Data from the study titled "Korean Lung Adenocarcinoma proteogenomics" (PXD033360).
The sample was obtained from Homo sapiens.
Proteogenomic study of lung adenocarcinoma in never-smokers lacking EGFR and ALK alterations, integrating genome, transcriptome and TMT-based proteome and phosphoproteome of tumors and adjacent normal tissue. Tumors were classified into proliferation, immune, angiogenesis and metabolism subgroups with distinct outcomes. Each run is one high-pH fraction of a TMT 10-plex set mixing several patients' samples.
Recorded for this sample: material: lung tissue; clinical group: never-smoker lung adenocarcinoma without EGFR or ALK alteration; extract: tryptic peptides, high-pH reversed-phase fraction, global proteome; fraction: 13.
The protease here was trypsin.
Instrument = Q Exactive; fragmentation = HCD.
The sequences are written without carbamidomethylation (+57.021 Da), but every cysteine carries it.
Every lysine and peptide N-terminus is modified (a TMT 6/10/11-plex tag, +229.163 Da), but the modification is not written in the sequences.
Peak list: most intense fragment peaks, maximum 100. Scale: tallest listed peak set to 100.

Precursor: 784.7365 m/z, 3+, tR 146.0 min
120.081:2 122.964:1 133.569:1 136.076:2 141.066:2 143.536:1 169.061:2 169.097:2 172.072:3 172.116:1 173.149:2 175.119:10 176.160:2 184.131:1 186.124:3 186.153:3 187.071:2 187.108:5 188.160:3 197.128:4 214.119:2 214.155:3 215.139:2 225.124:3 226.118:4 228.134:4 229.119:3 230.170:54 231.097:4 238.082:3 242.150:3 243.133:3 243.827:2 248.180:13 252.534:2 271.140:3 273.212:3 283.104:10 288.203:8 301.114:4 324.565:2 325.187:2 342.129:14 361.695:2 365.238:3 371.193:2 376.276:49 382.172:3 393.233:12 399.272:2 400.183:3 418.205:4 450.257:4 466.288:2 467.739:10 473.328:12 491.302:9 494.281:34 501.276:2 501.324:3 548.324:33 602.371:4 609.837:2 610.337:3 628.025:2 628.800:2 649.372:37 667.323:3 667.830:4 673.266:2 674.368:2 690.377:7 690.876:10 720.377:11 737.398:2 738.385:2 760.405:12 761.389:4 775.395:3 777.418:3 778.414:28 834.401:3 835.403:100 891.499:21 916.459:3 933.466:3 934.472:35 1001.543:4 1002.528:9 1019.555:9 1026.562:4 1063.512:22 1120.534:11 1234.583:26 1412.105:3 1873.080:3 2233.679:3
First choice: YTPEDVEGNVQLETGDK (firm, 99%)
Molecular formula: C96[13C]8H164N22[15N]2O37
Theoretical neutral mass: 2351.1898 Da
Precursor mass error: -0.9 ppm
Matched intensity: 77%
Bond coverage: 15 of 16
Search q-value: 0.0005
From protein: Cold shock domain-containing protein E1 (CSDE1, O75534)
Termini: one end was not made by the enzyme
Interpreted peaks: immonium Y 136.076; int. EG-H2O 169.061; int. GN 172.072; int. NV-CO 186.124; int. EG 187.071; int. NV 214.119; int. QL-CO 214.155; int. LE-CO 215.139; int. LE-H2O 225.124; int. VQ 228.134; int. VE 229.119; whole tag 230.170; int. ET 231.097; int. QL 242.150; int. LE 243.133; int. GNV 271.140; int. EGN-H2O 283.104; int. EGN 301.114; y4 2+ 325.187; int. PED 342.129; a1 365.238; int. QLE 371.193; y1 376.276; b1 393.233; int. VEGN 400.183; a2 466.288; y2 491.302; b2 494.281; y7-H2O 2+ 501.276; y3 548.324; y4 649.372; b4 720.377; y5-H2O 760.405; y5-NH3 761.389; y5 778.414; b5 835.403; y6 891.499; b6-H2O 916.459; b6 934.472; y7-H2O 1001.543; y7-NH3 1002.528; y7 1019.555; b7 1063.512; b8 1120.534; b9 1234.583